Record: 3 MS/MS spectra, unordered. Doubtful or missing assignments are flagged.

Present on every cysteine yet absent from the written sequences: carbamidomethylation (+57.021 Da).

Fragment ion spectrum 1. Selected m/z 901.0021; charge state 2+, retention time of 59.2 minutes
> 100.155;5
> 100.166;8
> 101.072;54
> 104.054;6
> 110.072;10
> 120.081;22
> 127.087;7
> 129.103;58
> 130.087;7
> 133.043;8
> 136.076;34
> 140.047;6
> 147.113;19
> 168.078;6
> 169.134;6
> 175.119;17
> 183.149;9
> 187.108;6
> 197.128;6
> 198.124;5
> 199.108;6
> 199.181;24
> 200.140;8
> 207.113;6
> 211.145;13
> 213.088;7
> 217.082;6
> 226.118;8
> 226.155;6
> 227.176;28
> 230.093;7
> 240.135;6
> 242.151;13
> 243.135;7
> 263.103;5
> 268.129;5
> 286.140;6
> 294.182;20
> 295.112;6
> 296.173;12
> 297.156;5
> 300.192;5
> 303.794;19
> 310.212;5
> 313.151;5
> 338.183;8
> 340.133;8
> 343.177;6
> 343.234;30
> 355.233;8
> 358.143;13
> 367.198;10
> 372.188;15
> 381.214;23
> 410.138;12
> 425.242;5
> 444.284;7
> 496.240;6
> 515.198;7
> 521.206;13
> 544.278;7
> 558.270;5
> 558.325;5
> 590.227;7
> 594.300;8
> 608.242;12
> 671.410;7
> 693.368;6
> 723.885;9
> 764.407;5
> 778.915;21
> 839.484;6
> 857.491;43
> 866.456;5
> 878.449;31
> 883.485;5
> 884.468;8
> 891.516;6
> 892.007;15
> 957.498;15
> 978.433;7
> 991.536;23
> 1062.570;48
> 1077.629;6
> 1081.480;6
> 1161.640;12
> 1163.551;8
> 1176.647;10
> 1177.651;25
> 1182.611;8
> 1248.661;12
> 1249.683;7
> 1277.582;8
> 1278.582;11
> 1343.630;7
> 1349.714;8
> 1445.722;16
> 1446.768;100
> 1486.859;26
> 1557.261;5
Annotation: 101.072 = Q immonium, 136.076 = Y immonium, 175.119 = y1, 199.181 = a2, 227.176 = b2, 268.129 = internal-PTS-H2O, 286.140 = internal-PTS, 338.183 = y2, 355.233 = b3, 594.300 = y4, 693.368 = y5, 723.885 = y13(2+), 764.407 = y6, 778.915 = y14-H2O(2+), 878.449 = y7, 892.007 = precursor-H2O(2+), 991.536 = y8, 1062.570 = y9, 1161.640 = y10, 1248.661 = y11, 1349.714 = y12, 1446.768 = y13
Peptide: LLQPTSVAINAVQQYR
ID confidence: fair, 75%

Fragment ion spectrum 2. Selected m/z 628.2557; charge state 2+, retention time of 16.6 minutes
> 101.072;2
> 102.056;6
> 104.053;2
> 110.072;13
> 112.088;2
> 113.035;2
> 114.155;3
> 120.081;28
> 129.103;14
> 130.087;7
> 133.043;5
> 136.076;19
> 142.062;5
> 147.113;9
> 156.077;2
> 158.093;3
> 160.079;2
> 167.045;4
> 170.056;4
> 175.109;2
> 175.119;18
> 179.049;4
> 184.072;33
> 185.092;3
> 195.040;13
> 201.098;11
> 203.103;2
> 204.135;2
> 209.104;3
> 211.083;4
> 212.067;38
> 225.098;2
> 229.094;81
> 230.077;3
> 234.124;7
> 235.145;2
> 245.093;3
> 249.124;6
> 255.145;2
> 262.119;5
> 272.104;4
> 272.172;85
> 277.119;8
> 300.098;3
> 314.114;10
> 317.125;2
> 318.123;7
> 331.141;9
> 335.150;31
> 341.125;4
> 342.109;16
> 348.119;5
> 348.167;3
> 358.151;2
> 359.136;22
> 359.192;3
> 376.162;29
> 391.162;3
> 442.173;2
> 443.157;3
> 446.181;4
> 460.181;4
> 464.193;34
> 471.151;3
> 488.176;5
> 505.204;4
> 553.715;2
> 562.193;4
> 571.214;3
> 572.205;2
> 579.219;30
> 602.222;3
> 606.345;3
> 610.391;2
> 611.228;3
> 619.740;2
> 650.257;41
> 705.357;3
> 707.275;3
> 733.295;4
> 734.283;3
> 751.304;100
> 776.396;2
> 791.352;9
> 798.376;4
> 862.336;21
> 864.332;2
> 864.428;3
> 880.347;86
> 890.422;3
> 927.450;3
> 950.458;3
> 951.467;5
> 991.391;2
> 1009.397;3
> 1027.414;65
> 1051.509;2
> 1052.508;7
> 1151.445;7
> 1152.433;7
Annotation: 102.056 = E immonium, 112.088 = R-NH3 immonium, 120.081 = F immonium, 133.043 = C(cam) immonium, 158.093 = y1-NH3, 175.119 = y1, 201.098 = a2, 211.083 = b2-H2O, 212.067 = b2-NH3, 229.094 = b2, 234.124 = internal-NF-CO, 249.124 = internal-FE-CO, 262.119 = internal-NF, 277.119 = internal-FE, 318.123 = y2-NH3, 335.150 = y2, 348.167 = a3, 358.151 = b3-H2O, 359.136 = b3-NH3, 376.162 = b3, 391.162 = internal-NFE, 488.176 = b4-NH3, 505.204 = b4, 562.193 = y4-NH3, 579.219 = y4, 619.740 = precursor-NH3(2+), 650.257 = y5, 733.295 = y6-H2O, 734.283 = y6-NH3, 751.304 = y6, 862.336 = y7-H2O, 880.347 = y7, 1009.397 = y8-H2O, 1027.414 = y8
Peptide: NNFETAEDCR
ID confidence: tentative, 55%
Other possibilities: NNFETADECR (speculative, 15%)
These differ by one swap of neighbours.

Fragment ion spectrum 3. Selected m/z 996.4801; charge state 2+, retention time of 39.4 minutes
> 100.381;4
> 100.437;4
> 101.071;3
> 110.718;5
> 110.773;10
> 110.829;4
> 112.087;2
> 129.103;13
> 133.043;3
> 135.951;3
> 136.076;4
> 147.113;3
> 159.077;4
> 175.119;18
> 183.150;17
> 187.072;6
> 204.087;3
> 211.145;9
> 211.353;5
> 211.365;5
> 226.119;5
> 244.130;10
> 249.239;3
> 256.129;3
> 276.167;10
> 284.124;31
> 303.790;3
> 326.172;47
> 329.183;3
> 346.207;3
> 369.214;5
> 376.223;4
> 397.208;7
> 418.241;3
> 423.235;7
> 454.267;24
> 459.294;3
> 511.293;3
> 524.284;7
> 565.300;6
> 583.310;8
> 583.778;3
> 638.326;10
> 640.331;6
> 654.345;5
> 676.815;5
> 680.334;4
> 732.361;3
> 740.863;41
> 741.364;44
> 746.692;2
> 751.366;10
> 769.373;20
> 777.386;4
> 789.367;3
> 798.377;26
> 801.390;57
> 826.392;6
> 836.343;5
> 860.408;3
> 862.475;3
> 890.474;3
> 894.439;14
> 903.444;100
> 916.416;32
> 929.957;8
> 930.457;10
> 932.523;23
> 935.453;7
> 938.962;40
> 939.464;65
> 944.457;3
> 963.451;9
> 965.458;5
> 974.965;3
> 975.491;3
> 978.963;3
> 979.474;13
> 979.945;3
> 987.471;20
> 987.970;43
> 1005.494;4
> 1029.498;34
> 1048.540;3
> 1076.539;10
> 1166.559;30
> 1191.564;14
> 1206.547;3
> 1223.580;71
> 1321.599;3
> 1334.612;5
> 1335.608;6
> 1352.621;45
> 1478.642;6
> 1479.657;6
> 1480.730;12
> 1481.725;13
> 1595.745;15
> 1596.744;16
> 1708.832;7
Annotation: 112.087 = R-NH3 immonium, 136.076 = Y immonium, 159.077 = a2, 175.119 = y1, 183.150 = internal-PI-CO, 187.072 = b2, 211.145 = internal-PI, 244.130 = internal-DK, 256.129 = a3, 276.167 = y2, 284.124 = b3, 326.172 = internal-PID, 369.214 = a4, 397.208 = b4, 423.235 = y3, 454.267 = internal-PIDK, 524.284 = y4, 583.310 = internal-PIDKE, 583.778 = y9(2+), 638.326 = y5, 640.331 = b6, 676.815 = y11(2+), 740.863 = y12(2+), 741.364 = y12(2+) 13C, 751.366 = b7-H2O, 769.373 = b7, 789.367 = y13-H2O(2+), 798.377 = y13(2+), 801.390 = y6, 826.392 = b8, 894.439 = y15-H2O(2+), 903.444 = y15(2+), 916.416 = y7, 929.957 = y16-H2O(2+), 930.457 = y16-NH3(2+), 935.453 = a9, 938.962 = y16(2+), 939.464 = y16(2+) 13C, 963.451 = b9, 987.471 = precursor-H2O(2+), 987.970 = precursor-NH3(2+), 1029.498 = y8, 1048.540 = a10, 1076.539 = b10, 1166.559 = y9, 1191.564 = b11, 1206.547 = y10-NH3, 1223.580 = y10, 1334.612 = y11-H2O, 1335.608 = y11-NH3, 1352.621 = y11, 1480.730 = y12, 1481.725 = y12 13C, 1595.745 = y13, 1596.744 = y13 13C, 1708.832 = y14
Peptide: DAPIDKEGHLDYNTFTR
ID confidence: fair, 75%

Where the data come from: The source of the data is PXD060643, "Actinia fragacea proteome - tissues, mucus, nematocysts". Species of origin: Actinia fragacea. Recorded for this sample: extract: SDT buffer protein extract, trypsin digest. Digest: trypsin. MS2 spectra: HCD, acquired on Q Exactive HF.